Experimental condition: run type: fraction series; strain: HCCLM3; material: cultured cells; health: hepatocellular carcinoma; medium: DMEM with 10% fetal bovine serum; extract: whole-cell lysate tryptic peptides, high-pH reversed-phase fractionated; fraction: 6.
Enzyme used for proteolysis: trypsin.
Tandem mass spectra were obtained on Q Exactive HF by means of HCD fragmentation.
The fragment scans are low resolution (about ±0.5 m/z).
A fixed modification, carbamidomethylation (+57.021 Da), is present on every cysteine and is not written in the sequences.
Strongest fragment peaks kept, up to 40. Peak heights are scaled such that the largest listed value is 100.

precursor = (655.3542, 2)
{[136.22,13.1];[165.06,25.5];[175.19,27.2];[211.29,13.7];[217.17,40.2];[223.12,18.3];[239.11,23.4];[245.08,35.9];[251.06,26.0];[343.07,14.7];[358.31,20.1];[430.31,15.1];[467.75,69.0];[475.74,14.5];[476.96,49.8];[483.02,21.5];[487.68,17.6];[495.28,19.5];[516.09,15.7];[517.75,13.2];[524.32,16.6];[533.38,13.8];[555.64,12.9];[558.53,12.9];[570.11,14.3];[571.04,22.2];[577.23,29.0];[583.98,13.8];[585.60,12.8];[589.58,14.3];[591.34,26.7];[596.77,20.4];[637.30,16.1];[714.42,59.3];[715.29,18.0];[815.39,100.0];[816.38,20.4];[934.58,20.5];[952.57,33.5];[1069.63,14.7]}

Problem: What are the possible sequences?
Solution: MLLHTHTITSR
Confidence: confident, 99%

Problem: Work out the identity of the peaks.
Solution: 175.19 y1+; 217.17 a2+; 245.08 b2+; 358.31 b3+; 467.75 y8-H2O++; 476.96 y8++; 495.28 b4+; 533.38 y9++; 577.23 y5+; 714.42 y6+; 715.29 y6+ isotope; 815.39 y7+; 934.58 y8-H2O+; 952.57 y8+

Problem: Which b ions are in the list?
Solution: b2, b3 and b4.

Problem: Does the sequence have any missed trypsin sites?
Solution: None.

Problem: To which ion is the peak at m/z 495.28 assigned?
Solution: m/z 495.28 = b4+; the first 4 residues (MLLH), charge 1+.